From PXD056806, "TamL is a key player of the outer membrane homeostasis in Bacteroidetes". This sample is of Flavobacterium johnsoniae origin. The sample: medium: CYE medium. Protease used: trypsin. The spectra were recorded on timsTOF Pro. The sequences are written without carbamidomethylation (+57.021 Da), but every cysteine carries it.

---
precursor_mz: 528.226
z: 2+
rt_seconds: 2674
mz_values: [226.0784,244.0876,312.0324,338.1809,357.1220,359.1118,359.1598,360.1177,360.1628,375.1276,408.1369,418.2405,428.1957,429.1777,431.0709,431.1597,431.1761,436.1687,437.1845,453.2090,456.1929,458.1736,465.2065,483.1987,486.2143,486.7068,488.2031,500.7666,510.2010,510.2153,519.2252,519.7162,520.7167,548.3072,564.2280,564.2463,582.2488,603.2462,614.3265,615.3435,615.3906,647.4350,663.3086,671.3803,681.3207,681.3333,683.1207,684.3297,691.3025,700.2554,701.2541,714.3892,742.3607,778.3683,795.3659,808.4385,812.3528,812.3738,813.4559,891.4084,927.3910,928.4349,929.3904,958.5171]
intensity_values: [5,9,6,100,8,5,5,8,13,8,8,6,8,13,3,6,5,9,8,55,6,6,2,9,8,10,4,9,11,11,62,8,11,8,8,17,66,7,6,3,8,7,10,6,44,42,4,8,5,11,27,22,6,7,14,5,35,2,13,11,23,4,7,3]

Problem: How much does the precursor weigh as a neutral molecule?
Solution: That works out to 1054.437 Da: (m/z − 1.00728) × 2.

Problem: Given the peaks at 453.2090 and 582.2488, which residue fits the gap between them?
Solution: Observed difference: 129.0398. Matching residue: glutamate (E). Residue mass: 129.0426.

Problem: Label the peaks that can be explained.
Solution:
* 338.1809 = y2
* 453.2090 = y3
* 582.2488 = y4
* 681.3207 = y5
* 812.3528 = y6
* 927.3910 = y7
* 375.1276 = b3
* 603.2462 = b5
* 564.2463 = y4-H2O
* 663.3086 = y5-H2O
* 226.0784 = b2-H2O
* 357.1220 = b3-H2O
* 456.1929 = b4-H2O
* 700.2554 = b6-H2O
* 701.2541 = b6-NH3
* 519.2252 = precursor-H2O++
* 519.7162 = precursor-NH3++
* 408.1369 = int. EDY

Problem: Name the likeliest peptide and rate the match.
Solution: QDMVEDYR
Posterior probability: 0.99
Could also be: none found

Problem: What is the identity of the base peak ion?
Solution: mz=338.1809; ion=y2; description=the last 2 residues (YR), charge 1+